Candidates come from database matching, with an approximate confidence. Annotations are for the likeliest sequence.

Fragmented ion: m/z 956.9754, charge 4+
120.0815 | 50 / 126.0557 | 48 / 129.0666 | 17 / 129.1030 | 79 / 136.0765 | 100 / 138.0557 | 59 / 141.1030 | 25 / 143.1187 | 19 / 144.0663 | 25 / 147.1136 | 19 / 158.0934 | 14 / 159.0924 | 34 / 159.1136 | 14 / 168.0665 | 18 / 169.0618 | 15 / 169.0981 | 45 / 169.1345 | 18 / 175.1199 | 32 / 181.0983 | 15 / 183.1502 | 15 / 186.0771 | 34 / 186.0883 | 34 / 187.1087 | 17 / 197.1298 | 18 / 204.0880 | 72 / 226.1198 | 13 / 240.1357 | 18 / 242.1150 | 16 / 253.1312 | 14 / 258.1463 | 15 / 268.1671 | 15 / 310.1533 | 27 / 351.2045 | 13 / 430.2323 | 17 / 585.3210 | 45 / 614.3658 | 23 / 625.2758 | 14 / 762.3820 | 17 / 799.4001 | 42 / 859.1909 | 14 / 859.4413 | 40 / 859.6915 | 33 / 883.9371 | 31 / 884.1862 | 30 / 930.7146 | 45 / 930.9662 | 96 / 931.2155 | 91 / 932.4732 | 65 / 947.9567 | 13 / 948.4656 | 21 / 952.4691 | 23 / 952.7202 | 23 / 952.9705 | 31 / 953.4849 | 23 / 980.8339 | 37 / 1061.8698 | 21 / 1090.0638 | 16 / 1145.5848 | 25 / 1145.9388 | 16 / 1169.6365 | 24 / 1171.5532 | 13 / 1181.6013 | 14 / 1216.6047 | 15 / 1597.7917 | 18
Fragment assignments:
y1 175.1199
y6 614.3658
y11 1169.6365
y11++ 585.3210
y15 1597.7917
y15++ 799.4001
y20++ 1090.0638
y27+++ 980.8339
y29+++ 1061.8698
b2 186.0883
b2-NH3 169.0618
b6-NH3 625.2758
a2 158.0934
p-H2O++++ 952.4691
p-NH3++++ 952.7202
internal-PGI 268.1671
immonium W 159.0924
p-NH3++++ iso1 952.9705
Possible sequences:
1. GQGNWVGWPGIHLEDPNEKIPESDPNDKTPTAGLR [90%]
Mods: none | Precursor error: +4.5 ppm | Neutral mass: 3823.872 Da | Stretches of unproven order: G1-Q2, G3-V6, G7-W8, P9-D15, P16-I20, P21-D24, P25-T29, P30-L34

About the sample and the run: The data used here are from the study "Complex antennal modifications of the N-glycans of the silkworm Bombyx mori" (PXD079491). Sample source (organism): Bombyx mori. The study characterises the N-glycome and N-glycoproteome of the silkworm Bombyx mori larvae and pupae, including virus-susceptible and virus-resistant strains, and finds glucuronylated and phosphorylcholine-modified glycans. The deposited run is a HILIC-enriched tryptic glycopeptide sample used to identify which proteins carry these glycans. Enzymatic digestion was performed using trypsin. Which instrument and fragmentation? Q Exactive HF and HCD.